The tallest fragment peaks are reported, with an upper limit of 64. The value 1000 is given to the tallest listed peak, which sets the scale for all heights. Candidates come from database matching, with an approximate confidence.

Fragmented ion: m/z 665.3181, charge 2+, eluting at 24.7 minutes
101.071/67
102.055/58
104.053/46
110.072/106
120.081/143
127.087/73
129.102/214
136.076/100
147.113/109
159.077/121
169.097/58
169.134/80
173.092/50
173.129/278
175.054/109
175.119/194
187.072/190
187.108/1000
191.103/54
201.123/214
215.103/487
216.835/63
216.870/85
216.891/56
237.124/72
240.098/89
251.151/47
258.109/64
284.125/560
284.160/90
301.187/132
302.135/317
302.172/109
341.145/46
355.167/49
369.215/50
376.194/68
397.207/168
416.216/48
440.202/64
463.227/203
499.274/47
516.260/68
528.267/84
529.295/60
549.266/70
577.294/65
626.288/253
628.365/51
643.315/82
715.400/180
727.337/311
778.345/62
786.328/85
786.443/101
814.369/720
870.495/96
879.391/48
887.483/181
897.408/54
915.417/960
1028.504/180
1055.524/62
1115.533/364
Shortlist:
* DVSLTSTYSNSR (very strong)
Theoretical neutral mass: 1328.6208 Da
Mass error: +0.6 ppm
Backbone bonds with an ion: 9 of 11
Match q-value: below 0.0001
Source protein: Clathrin heavy chain (QR46_0544, A0A132NZG0)
Protein positions: 145-156
Species: Giardia duodenalis
Order not fixed by the main ion series: D1-V2, N10-S11
Explained peaks:
101.071/67 (unknown)
102.055/58 (unknown)
104.053/46 (unknown)
110.072/106 (unknown)
120.081/143 (unknown)
127.087/73 (unknown)
129.102/214 (unknown)
136.076/100 (imm(Y))
147.113/109 (unknown)
159.077/121 (unknown)
169.097/58 (unknown)
169.134/80 (unknown)
173.092/50 (unknown)
173.129/278 (int(SL-CO))
175.054/109 (unknown)
175.119/194 (y1)
187.072/190 (unknown)
187.108/1000 (a2)
191.103/54 (unknown)
201.123/214 (int(SL))
215.103/487 (b2)
216.835/63 (unknown)
216.870/85 (unknown)
216.891/56 (unknown)
237.124/72 (unknown)
240.098/89 (unknown)
251.151/47 (unknown)
258.109/64 (unknown)
284.125/560 (b3-H2O)
284.160/90 (int(SLT-H2O))
301.187/132 (unknown)
302.135/317 (b3)
302.172/109 (int(SLT))
341.145/46 (unknown)
355.167/49 (y6-H2O²⁺)
369.215/50 (unknown)
376.194/68 (y3)
397.207/168 (b4-H2O)
416.216/48 (unknown)
440.202/64 (unknown)
463.227/203 (y4)
499.274/47 (unknown)
516.260/68 (unknown)
528.267/84 (unknown)
529.295/60 (unknown)
549.266/70 (y10-H2O²⁺)
577.294/65 (unknown)
626.288/253 (y5)
628.365/51 (unknown)
643.315/82 (unknown)
715.400/180 (unknown)
727.337/311 (y6)
778.345/62 (unknown)
786.328/85 (unknown)
786.443/101 (unknown)
814.369/720 (y7)
870.495/96 (unknown)
879.391/48 (unknown)
887.483/181 (unknown)
897.408/54 (y8-H2O)
915.417/960 (y8)
1028.504/180 (y9)
1055.524/62 (unknown)
1115.533/364 (y10)
Likely co-fragmented peptide: GEEQTASVIDGPK, charge 2, m/z 665.83; its peaks: y1 147.113, b2 187.072, y3 301.187, y4 416.216, y5 529.295, y6 628.365, y7 715.400, y9 887.483

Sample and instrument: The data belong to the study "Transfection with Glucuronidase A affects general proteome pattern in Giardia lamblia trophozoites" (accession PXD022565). The sample is from Giardia duodenalis assemblage B. The sample: strain: WBC6; material: trophozoites; genotype: wild type (untransfected); medium: modified TYI-S-33. The proteins were cleaved with trypsin. Spectra from Q Exactive HF, fragmentation method HCD.